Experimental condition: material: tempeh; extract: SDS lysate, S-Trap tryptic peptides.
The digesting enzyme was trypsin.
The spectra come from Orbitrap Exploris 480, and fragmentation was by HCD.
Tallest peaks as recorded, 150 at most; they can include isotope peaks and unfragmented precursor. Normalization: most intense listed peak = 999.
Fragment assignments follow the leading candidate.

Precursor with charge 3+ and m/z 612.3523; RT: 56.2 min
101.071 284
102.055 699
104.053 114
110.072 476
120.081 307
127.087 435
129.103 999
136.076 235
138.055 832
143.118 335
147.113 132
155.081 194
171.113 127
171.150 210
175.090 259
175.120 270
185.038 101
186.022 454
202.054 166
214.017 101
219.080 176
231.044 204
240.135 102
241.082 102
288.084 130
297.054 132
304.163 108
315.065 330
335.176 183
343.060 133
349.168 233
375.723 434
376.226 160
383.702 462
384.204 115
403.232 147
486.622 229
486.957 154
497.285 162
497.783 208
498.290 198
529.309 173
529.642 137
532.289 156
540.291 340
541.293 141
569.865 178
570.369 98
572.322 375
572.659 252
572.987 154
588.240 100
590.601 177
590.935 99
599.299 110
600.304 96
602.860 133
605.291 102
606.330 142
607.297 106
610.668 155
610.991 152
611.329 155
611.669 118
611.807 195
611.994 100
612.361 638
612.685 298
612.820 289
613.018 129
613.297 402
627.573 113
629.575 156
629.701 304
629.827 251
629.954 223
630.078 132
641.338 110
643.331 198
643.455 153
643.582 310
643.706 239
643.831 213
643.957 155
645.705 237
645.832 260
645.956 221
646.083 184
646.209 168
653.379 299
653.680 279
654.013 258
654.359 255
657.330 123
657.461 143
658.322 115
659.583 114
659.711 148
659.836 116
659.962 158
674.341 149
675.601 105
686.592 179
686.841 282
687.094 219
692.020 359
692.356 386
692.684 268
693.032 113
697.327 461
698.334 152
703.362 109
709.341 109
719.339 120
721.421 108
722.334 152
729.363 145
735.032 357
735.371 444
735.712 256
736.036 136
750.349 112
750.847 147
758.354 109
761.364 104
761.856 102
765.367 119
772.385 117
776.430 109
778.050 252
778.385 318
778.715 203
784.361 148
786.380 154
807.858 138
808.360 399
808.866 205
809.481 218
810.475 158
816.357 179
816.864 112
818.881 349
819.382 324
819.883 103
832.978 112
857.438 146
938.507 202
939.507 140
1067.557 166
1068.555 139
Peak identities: 147.113 y1 +K, 349.168 y3 +SD, 175.090 y3^2, 697.327 y7, 938.507 y9 +KL, 1067.557 y10 +E, 776.430 y14^2, 832.978 y15^2 +L, 171.113 b2 +GI, 569.865 b10^2, 129.103 y1-18, 143.118 a2, 102.055 E immonium, 110.072 H immonium, 570.369 b10^2+i, 698.334 y7+i, 939.507 y9+i, 1068.555 y10+i
Putative peptide: GILDKIKEKLPGGHSDK [probable]
Chemical formula: C81H139N23O25 | Cleavages seen: 7 of 16 | Precursor neutral mass: 1834.035 Da | Residues whose order the peaks leave open: G1-I2, D4-K7, K9-L10, P11-H14, S15-D16